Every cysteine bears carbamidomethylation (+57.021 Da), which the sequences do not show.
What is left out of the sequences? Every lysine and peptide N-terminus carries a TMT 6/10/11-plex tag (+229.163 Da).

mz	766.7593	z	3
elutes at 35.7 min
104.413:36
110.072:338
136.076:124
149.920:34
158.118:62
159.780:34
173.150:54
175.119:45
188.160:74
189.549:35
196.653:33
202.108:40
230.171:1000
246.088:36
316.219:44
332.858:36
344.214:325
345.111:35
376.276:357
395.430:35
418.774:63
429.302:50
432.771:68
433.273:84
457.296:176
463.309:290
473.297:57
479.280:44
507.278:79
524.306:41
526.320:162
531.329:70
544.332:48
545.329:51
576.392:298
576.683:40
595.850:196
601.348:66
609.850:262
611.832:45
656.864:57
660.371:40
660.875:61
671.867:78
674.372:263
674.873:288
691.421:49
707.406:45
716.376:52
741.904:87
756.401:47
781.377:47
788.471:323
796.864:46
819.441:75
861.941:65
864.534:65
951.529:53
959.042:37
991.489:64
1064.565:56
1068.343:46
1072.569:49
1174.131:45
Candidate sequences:
#1 NYKPQEEYPDLSK, high
Modifications: only the fixed ones | Elemental formula: C96[13C]12H167N20[15N]3O31 | Precursor error: +2.1 ppm | Matched intensity: 58% | Cleavages seen: 11 of 12 | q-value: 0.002 | Protein match: Creatine kinase M-type (Ckm, P07310) | Taxon: Mus musculus | Specificity: one end was not made by the enzyme | Stretches of unproven order: P4-Q5
Annotated peaks:
imm. Y 136.076
intact tag 230.171
a1 316.219
b1 344.214
y1 376.276
b3 2+ 432.771
y2 463.309
a2 479.280
b2 507.278
b5 2+ 545.329
y3 576.392
b6 2+ 609.850
b7 2+ 674.372
b7 2+ iso1 674.873
y4 691.421
y5 788.471
b10 2+ 861.941
b3 864.534
y6 951.529

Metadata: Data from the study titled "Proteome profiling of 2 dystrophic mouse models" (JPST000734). Species sampled: Mus musculus. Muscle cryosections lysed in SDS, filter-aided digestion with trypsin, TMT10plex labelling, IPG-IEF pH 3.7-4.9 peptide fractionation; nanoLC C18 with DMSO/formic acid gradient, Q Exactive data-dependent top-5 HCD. Conditions of this sample: strain: C57BL/6 background; material: tibialis anterior muscle; health: mixed: healthy and Duchenne muscular dystrophy models; time: 80 weeks of age; multiplexed genotypes: wild type, mdx, mdx52 (3 mice each); fraction: IEF fraction 64. Proteolysis was carried out with trypsin. Instrument: Q Exactive; fragmentation: HCD.